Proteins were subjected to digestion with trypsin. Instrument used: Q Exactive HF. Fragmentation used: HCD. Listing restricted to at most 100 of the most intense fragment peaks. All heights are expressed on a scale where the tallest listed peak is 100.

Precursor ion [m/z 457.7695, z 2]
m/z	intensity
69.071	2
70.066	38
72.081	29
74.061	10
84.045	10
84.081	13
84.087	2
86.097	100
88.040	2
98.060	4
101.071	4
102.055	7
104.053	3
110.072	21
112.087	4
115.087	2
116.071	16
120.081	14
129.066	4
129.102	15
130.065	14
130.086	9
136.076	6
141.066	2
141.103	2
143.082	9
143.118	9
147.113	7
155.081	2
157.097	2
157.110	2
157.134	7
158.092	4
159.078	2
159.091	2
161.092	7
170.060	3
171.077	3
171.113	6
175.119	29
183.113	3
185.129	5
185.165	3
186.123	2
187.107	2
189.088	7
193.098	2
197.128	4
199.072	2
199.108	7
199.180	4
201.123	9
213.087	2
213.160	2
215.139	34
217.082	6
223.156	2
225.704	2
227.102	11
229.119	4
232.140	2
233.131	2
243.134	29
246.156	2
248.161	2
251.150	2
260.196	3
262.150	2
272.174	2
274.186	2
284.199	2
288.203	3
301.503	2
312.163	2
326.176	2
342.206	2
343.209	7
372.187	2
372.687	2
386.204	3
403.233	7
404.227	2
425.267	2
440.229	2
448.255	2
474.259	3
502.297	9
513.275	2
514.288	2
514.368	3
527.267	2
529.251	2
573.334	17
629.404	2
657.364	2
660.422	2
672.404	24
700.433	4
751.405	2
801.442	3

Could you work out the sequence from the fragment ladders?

A precursor at m/z 457.7695 with charge 2+ means a neutral mass of 913.524 Da.

The y series goes from the C-terminus, and its starting value is water plus a proton (19.018):
y1 175.119: +156.101 = R
y3 403.233: +228.114 = a mass that would fit D + L/I, or E + V
y4 502.297: +99.064 = V
y5 573.334: +71.037 = A
y6 672.404: +99.070 = V
y7 801.442: +129.038 = E
From the last y ion to the intact peptide (MH+): 113.09 = L/I

For the b series, read from the N-terminus and start from a proton (1.007):
b2 243.134: +242.127 = a mass that would fit E + L/I, or K + N
b3 342.206: +99.072 = V

So far the sequence reads LEVAV(228.114 Da)R, with masses in place of the unread parts. Mass does not tell L from I, so L stands for either.

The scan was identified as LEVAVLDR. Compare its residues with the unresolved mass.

LD accounts for the 228.114 gap (calc. 228.111).
The peptide's calculated mass is 913.523 Da.

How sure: 99%
Matched peaks: imm L/I 86.097; a2 215.139; b2 243.134; imm V 72.081; y1 175.119; y6 672.404; y5 573.334; imm E-H2O 84.045; int VA-CO 143.118; int EV-CO 201.123; y4 502.297; imm E 102.055; y3 403.233; int VA 171.113; imm R-NH3 112.087; int EV 229.119; y1-NH3 158.092; int VL-CO 185.165; y3-NH3 386.204; y7 801.442; b3 342.206; imm D 88.040; int AVL 284.199; int VL 213.160; y1-H2O 157.110